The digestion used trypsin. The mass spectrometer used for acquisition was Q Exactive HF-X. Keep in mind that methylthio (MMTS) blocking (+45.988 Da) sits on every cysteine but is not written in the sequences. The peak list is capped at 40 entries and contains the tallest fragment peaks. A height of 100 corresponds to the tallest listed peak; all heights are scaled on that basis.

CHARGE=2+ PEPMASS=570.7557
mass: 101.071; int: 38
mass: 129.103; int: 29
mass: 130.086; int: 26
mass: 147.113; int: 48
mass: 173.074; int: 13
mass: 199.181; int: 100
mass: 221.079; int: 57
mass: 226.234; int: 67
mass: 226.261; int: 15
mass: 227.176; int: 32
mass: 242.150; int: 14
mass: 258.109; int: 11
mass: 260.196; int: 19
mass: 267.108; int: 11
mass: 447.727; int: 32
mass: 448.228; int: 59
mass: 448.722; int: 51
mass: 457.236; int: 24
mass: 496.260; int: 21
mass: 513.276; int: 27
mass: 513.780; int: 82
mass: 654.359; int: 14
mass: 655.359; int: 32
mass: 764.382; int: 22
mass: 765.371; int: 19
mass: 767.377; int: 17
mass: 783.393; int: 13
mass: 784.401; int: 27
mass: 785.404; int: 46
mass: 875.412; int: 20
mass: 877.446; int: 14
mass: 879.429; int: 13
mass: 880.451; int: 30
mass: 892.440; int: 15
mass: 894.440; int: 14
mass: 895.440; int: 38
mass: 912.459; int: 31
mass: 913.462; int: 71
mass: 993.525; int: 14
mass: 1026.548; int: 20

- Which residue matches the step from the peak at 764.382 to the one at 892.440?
  The gap comes to 128.058. The residue that fits is glutamine (Q), residue mass 128.059.

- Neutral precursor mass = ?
  The value is 1139.497 Da, the product of (m/z − 1.00728) and 2.

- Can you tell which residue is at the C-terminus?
  K, that is, lysine.

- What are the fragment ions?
  101.071 -> imm Q; 129.103 -> y1-H2O; 130.086 -> y1-NH3; 147.113 -> y1; 221.079 -> a2; 260.196 -> y2; 496.260 -> y9++; 764.382 -> y7; 875.412 -> y8-NH3; 892.440 -> y8

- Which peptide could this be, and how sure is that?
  {"CVQNESSSLK": "very high"}

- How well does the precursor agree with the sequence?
  The deviation from the calculated m/z of 570.7548 is +1.5 ppm.

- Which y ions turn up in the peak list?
  y1, y2, y7, y8 and y9.